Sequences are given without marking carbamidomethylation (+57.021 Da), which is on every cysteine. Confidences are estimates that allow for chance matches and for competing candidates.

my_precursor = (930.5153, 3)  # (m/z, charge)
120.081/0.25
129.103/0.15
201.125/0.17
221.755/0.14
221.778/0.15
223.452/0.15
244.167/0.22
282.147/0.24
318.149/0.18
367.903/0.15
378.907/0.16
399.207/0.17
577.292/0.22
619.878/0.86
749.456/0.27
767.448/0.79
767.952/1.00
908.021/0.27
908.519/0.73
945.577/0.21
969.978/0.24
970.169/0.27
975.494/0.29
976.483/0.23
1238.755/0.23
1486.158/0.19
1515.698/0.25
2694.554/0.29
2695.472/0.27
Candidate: QPAFPASYIPPSPPTPPVPVPPPTLPK
How sure: uncertain
Precursor neutral mass: 2788.524 Da
Assigned peaks: y2 = 244.167, y7 = 749.456, y9 = 945.577, y12 = 1238.755, y12++ = 619.878, y15++ = 767.448, y18++ = 908.021, b9 = 975.494, y1-H2O = 129.103, int PPS = 282.147, imm(F) = 120.081, y15++ isotope = 767.952

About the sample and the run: The material is from Homo sapiens. Sample details: method: Q Exactive, LC-MS/MS. Protein digestion was performed with trypsin. The method of fragmentation was HCD.